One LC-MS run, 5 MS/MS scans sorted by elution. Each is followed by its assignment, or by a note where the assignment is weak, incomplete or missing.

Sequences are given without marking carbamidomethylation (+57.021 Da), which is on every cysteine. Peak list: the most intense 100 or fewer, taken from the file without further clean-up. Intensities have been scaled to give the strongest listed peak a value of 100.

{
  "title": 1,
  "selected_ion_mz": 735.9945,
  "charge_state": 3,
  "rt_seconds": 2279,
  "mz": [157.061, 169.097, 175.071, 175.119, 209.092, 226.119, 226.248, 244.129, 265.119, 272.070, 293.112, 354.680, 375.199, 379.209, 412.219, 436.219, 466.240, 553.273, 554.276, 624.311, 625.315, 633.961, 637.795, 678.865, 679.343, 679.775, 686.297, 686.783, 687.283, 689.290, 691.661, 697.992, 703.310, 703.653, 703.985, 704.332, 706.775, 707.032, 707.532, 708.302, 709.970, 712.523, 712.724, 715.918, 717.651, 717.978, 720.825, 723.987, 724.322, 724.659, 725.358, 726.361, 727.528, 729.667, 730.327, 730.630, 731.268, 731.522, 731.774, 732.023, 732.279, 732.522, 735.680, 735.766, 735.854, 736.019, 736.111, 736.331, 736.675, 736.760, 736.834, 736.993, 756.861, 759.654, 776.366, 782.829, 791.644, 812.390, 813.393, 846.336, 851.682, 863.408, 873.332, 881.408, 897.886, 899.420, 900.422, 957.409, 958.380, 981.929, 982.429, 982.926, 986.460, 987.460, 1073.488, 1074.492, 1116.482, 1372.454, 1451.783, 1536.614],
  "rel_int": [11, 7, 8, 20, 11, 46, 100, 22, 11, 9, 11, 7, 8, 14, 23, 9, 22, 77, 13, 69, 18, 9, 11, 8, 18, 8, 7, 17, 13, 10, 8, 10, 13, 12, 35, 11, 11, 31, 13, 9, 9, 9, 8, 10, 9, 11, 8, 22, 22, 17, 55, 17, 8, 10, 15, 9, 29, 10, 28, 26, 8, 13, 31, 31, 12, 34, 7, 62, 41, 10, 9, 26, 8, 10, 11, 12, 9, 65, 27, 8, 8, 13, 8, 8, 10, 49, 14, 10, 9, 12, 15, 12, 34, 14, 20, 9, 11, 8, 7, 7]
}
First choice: DKPAPST(ph)PTGTSSSSTASSGFR
ID confidence: 65%
Not ruled out: DKPAPS(ph)TPTGTSSSSTASSGFR, 30%
The site of the modification is ambiguous.
Measured neutral mass: 2204.962 Da
Explained peaks (best match): 157.06 (internal SS-18), 169.10 (internal PA), 175.07 (internal SS), 175.12 (y1), 226.12 (b2-18), 244.13 (b2), 379.21 (y3), 412.22 (b4), 466.24 (y4), 553.27 (y5), 554.28 (y5 iso1), 624.31 (y6), 625.32 (y6 iso1), 679.34 (b7-98), 725.36 (y7), 726.36 (y7 iso1), 782.83 (b16-18(2+)), 812.39 (y8), 813.39 (y8 iso1), 881.41 (y9-18), 897.89 (y18(2+)), 899.42 (y9), 900.42 (y9 iso1), 957.41 (b9-18), 981.93 (y20(2+)), 982.43 (y20(2+) iso1), 982.93 (y20(2+) iso2), 986.46 (y10), 987.46 (y10 iso1), 1073.49 (y11), 1074.49 (y11 iso1)

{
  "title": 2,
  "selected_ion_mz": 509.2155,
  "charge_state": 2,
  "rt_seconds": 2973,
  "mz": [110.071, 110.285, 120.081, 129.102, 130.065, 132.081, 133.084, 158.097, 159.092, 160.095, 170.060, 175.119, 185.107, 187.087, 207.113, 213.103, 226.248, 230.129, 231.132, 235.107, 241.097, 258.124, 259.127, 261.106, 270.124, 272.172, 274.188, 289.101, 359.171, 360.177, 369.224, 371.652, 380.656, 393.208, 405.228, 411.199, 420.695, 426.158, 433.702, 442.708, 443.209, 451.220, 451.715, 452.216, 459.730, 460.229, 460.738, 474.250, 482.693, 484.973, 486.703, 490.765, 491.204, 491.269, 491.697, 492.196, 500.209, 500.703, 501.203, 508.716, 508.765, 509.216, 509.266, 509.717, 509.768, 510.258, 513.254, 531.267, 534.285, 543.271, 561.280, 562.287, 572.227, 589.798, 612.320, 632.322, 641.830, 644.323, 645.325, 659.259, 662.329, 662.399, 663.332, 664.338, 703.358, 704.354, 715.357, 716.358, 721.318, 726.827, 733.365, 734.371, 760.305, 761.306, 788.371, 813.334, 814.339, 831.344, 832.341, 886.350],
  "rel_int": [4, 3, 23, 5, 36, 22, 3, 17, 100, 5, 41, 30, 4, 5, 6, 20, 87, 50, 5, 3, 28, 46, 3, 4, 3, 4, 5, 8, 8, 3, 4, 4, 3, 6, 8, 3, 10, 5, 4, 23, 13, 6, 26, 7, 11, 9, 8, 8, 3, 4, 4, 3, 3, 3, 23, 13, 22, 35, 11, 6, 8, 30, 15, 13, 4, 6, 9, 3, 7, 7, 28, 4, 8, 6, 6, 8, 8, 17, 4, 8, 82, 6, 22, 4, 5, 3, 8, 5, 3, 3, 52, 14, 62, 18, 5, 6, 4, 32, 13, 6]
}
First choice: WATSS(ph)MVR
ID confidence: 98%
PTMs: phosphorylation on S5; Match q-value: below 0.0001; Measured neutral mass: 1016.416 Da
Explained peaks: 159.09 (imm. W), 160.10 (imm. W iso1), 175.12 (y1), 230.13 (a2), 231.13 (a2 iso1), 258.12 (b2), 259.13 (b2 iso1), 274.19 (y2), 359.17 (b3), 360.18 (b3 iso1), 371.65 (y6-18(2+)), 380.66 (y6(2+)), 405.23 (y3), 474.25 (y4-98), 500.21 (precursor-18(2+)), 500.70 (precursor-17(2+)), 501.20 (precursor-17(2+) iso1), 509.22 (precursor(2+)), 509.72 (precursor(2+) iso1), 561.28 (y5-98), 562.29 (y5-98 iso1), 572.23 (y4), 659.26 (y5), 662.33 (y6-98), 663.33 (y6-98 iso1), 664.34 (y6-98 iso2), 733.37 (y7-98), 734.37 (y7-98 iso1), 760.31 (y6), 761.31 (y6 iso1), 813.33 (y7-18), 814.34 (y7-18 iso1), 831.34 (y7), 832.34 (y7 iso1)

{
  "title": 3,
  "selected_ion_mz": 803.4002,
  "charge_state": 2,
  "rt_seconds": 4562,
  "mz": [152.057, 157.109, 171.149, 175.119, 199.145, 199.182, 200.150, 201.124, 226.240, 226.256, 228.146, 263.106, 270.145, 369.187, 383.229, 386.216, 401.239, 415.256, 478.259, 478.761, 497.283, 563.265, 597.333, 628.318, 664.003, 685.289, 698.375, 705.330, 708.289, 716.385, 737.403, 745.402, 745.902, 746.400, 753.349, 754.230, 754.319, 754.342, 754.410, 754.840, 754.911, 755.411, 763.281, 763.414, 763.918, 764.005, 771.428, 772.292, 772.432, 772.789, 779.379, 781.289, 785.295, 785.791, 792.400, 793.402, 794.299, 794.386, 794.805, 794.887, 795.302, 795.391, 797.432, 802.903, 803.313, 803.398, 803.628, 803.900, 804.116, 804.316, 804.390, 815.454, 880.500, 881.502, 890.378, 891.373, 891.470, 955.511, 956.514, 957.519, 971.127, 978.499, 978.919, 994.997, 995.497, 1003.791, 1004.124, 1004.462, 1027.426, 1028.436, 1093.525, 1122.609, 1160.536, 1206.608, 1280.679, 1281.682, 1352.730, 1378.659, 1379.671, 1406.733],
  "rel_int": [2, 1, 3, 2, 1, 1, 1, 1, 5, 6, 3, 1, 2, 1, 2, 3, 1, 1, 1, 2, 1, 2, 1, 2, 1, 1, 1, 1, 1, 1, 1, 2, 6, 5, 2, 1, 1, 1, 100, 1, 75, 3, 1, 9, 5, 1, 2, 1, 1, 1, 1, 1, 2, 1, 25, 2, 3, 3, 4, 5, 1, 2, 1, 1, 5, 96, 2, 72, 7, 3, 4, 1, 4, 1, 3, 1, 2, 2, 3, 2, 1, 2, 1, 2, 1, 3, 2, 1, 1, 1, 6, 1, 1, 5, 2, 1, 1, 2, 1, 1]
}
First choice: RAPS(ph)FSGPLNLPNR
ID confidence: 50%
Not ruled out: RAPSFS(ph)GPLNLPNR, 40%
The site of the modification is ambiguous.
Measured neutral mass: 1604.786 Da
Explained peaks (best match): 157.11 (y1-18), 175.12 (y1), 200.15 (a2), 228.15 (b2), 369.19 (y3-17), 386.22 (y3), 628.32 (b6-98), 708.29 (b6-18), 754.41 (precursor-98(2+)), 754.91 (precursor-98(2+) iso1), 755.41 (precursor-98(2+) iso2), 794.39 (precursor-18(2+)), 794.89 (precursor-17(2+)), 795.39 (precursor-17(2+) iso1), 803.40 (precursor(2+)), 803.90 (precursor(2+) iso1), 880.50 (y8), 881.50 (y8 iso1), 1122.61 (b11-98), 1280.68 (y12-98), 1281.68 (y12-98 iso1), 1378.66 (y12), 1379.67 (y12 iso1)

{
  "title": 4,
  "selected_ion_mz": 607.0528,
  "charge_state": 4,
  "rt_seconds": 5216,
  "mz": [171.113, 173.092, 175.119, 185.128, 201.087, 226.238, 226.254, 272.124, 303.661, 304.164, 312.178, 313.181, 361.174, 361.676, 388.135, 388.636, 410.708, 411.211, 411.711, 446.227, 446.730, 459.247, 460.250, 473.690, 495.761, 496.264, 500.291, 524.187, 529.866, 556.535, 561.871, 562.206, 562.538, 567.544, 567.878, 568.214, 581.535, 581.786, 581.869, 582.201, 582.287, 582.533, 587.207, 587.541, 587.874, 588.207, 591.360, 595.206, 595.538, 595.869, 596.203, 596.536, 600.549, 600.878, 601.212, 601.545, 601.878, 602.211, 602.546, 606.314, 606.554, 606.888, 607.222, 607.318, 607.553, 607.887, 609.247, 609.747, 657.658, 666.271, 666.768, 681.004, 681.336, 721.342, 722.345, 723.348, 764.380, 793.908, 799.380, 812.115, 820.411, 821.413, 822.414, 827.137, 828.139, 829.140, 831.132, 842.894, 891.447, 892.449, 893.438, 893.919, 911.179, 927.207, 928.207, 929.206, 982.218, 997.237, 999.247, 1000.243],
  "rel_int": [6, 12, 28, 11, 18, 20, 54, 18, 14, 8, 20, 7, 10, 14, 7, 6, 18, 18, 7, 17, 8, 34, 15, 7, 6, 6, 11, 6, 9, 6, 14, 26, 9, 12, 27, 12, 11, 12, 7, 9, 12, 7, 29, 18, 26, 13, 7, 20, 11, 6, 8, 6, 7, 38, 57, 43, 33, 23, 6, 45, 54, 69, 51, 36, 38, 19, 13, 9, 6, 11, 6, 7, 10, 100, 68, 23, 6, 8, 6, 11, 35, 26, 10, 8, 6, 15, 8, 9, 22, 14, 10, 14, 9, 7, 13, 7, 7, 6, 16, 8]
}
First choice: AEALAALTSAFNSS(ph)PSSKSPPRR
ID confidence: 40%
Not ruled out: AEALAALTSAFNSSPSSKS(ph)PPRR, 20%; AEALAALTSAFNS(ph)SPSSKSPPRR, 20%; AEALAALTSAFNSSPS(ph)SKSPPRR, 5%
The site of the modification is ambiguous.
Measured neutral mass: 2424.182 Da
Explained peaks (best match): 173.09 (a2), 175.12 (y1), 201.09 (b2), 272.12 (b3), 681.00 (y19(3+)), 681.34 (y19(3+) iso1), 793.91 (y15-98(2+)), 799.38 (y14(2+)), 842.89 (y15(2+))

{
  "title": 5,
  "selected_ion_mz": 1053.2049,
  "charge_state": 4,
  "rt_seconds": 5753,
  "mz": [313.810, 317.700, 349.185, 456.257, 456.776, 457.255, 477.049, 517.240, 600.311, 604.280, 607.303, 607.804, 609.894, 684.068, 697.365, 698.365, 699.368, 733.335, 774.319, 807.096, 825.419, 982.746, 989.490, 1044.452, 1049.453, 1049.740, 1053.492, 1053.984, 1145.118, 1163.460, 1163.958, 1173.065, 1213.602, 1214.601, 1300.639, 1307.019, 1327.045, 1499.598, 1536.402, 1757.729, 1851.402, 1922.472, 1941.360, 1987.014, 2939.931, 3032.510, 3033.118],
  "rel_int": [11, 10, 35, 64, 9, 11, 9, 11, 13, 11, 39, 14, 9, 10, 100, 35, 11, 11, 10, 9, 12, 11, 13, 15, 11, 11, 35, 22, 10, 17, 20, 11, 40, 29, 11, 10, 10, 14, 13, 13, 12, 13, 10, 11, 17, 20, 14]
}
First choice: AWNPYTPM(ox)S(ph)PPRDNWEDGNPGSWGTSPQYQPGSPPSR
ID confidence: 45%
Not ruled out: AWNPYTPM(ox)SPPRDNWEDGNPGS(ph)WGTSPQYQPGSPPSR, 10%
The site of the modification is ambiguous.
Measured neutral mass: 4208.790 Da
Explained peaks (best match): 349.19 (y7(2+)), 456.26 (y4), 517.24 (internal PQYQ), 600.31 (y6), 607.30 (y11(2+)), 607.80 (y11(2+) iso1), 697.37 (y7), 698.37 (y7 iso1), 699.37 (y7 iso2), 733.34 (b6), 825.42 (y8), 1213.60 (y11), 1214.60 (y11 iso1), 1300.64 (y12)

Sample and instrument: Sample organism: Arabidopsis thaliana. Sample conditions: strain: Col-0; genotype: wild type; material: root; treatment: abscisic acid (ABA); dose: 50 µM; time: 0 min; extract: phosphopeptide enrichment (HAMMOC). The peptides come from proteins digested with trypsin. Data were collected with HCD fragmentation on Q Exactive.